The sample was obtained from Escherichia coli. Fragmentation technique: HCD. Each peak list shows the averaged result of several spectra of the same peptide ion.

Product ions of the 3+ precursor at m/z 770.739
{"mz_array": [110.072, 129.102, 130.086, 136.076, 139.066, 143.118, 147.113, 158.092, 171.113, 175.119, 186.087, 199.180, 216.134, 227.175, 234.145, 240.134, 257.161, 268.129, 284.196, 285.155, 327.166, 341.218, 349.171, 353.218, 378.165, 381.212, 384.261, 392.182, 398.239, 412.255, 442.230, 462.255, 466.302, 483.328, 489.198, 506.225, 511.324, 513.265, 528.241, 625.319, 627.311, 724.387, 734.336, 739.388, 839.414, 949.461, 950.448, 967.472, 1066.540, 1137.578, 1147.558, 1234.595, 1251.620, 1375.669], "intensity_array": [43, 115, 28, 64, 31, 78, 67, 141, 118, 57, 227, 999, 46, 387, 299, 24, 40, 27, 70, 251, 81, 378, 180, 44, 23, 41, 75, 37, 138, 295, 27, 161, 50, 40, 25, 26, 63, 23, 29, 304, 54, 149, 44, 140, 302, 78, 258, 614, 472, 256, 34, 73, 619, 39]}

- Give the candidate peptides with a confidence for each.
  KSM(+15.99)ADGVKLINAVQDVYLDSK (99%)

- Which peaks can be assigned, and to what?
  y1 +K	147.113
y2 +S	234.145
y3 +D	349.171
y4 +L	462.255
y5 +Y	625.319
y6 +V	724.387
y7 +D	839.414
y8 +Q	967.472
y9 +V	1066.540
y10 +A	1137.578
y11 +N	1251.620
b2 +KS	216.134
y1-H2O	129.102
y1-NH3	130.086
y8-H2O	949.461
y8-NH3	950.448
y11-NH3	1234.595
internal AV-CO	143.118
internal NA-CO	158.092
internal AV	171.113
internal NA	186.087
internal LI-CO	199.180
internal LI	227.175
internal NAV	285.155
internal LIN	341.218
internal DVY	378.165
internal YLD	392.182
internal INAV	398.239
internal LINA	412.255
internal VQDV	442.230
internal QDVY	506.225
imm. Y	136.076